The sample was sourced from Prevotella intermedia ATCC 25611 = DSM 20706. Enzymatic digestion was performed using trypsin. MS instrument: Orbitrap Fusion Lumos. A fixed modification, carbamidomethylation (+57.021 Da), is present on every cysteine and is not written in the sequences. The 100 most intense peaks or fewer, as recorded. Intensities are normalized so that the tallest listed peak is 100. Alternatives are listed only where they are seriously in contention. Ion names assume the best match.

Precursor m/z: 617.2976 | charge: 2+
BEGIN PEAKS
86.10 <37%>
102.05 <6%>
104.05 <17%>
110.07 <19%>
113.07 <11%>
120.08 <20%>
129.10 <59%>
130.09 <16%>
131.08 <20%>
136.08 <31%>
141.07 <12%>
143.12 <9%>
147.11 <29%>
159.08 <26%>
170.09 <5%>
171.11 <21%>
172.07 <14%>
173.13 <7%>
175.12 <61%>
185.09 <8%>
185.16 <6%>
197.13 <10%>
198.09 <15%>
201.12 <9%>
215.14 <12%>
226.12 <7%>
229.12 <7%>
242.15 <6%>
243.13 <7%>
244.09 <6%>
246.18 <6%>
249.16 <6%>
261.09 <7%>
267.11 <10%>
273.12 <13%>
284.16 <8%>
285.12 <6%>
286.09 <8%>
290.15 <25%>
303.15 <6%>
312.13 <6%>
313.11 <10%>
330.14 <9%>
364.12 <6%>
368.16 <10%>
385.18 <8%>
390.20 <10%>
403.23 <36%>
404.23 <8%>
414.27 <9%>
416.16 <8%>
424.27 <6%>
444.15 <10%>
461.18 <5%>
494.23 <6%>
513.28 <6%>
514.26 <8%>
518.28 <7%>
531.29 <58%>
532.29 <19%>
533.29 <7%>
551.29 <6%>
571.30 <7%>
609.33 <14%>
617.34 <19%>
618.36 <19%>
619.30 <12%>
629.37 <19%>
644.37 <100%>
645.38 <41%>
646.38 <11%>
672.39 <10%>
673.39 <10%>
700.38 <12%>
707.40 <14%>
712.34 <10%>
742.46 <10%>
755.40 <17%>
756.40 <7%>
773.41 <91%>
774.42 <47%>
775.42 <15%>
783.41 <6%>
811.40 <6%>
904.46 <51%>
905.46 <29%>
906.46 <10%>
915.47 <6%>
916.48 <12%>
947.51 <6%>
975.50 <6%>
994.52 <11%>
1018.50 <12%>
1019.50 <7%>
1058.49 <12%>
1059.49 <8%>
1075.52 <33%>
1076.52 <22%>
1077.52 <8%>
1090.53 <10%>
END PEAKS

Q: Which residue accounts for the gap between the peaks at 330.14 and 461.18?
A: Taking the difference yields 131.04, in agreement with methionine (M), residue mass 131.04.

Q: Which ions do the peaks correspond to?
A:
ion	m/z
y1	175.12
y2	290.15
y3	403.23
y4	531.29
y5	644.37
y6	773.41
y7	904.46
y8	1018.50
y9	1075.52
b2	159.08
b4	330.14
b5	461.18
y2-NH3	273.12
y4-H2O	513.28
y4-NH3	514.26
y6-H2O	755.40
y9-NH3	1058.49
b2-H2O	141.07
b3-H2O	198.09
b4-H2O	312.13
b4-NH3	313.11
b5-NH3	444.15
a2	131.08
int(GN)	172.07
int(LD-CO)	201.12
int(EL-CO)	215.14
int(LD)	229.12
int(LQ)	242.15
int(EL)	243.13
int(ME)	261.09
Imm-L/I	86.10
Imm-E	102.05
Imm-M	104.05
y3 M+1	404.23
y4 M+1	532.29
y4 M+2	533.29
y5 M+1	645.38
y5 M+2	646.38
y6-H2O M+1	756.40
y6 M+1	774.42
y6 M+2	775.42
y7 M+1	905.46
y7 M+2	906.46
y8 M+1	1019.50
y9-NH3 M+1	1059.49
y9 M+1	1076.52
y9 M+2	1077.52

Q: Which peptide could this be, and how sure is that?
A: GTGNMELQLDR
Confidence: very strong

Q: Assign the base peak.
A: m/z 644.37, ion y5, the last 5 residues (LQLDR), charge 1+.

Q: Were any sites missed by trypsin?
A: The peptide contains none.

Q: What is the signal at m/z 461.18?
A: The ion b5 accounts for m/z 461.18: the first 5 residues (GTGNM), charge 1+.